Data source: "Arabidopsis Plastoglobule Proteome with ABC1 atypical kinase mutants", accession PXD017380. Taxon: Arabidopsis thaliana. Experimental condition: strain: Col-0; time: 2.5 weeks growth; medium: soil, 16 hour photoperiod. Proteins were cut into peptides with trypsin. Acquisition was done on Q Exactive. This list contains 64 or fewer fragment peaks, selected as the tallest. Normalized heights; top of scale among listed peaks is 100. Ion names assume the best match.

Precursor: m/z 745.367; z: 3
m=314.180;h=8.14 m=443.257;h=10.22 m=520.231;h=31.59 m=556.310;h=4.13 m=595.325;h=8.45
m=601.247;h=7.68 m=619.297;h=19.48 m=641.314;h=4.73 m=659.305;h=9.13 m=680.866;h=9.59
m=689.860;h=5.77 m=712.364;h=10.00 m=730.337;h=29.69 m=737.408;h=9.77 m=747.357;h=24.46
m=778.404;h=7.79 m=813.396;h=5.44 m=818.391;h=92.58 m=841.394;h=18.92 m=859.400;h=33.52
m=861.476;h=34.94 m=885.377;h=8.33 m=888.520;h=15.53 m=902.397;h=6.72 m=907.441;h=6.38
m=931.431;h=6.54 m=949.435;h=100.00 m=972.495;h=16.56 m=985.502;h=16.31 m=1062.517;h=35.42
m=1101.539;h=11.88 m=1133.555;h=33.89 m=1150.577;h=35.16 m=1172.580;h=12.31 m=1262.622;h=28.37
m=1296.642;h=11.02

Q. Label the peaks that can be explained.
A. 520.231 [y4+], 619.297 [y5+ +V], 747.357 [y6+ +Q], 818.391 [y7+ +A], 949.435 [y8+ +M], 1062.517 [y9+ +L], 1133.555 [y10+ +A], 1262.622 [y11+ +E], 443.257 [b4+], 859.400 [b8+], 972.495 [b9+ +L], 1101.539 [b10+ +E], 1172.580 [b11+ +A], 730.337 [y6-NH3+], 931.431 [y8-H2O+], 641.314 [b6-H2O+], 712.364 [b7-H2O+], 841.394 [b8-H2O+]

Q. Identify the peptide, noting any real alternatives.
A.
#1 LESLSEAELEALMAQVDEEK [99%]

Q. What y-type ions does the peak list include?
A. y4, y5, y6, y7, y8, y9, y10 and y11.

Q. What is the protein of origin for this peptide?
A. (thale cress) hypothetical protein (AT9943_LOCUS11343, A0A7G2EMF1), residues 522 to 541 (shared; other genes: 3).

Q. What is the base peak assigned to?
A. Ion: y8+. m/z: 949.435. Corresponds to the last 8 residues (MAQVDEEK), charge 1+.

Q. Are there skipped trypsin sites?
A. It has none.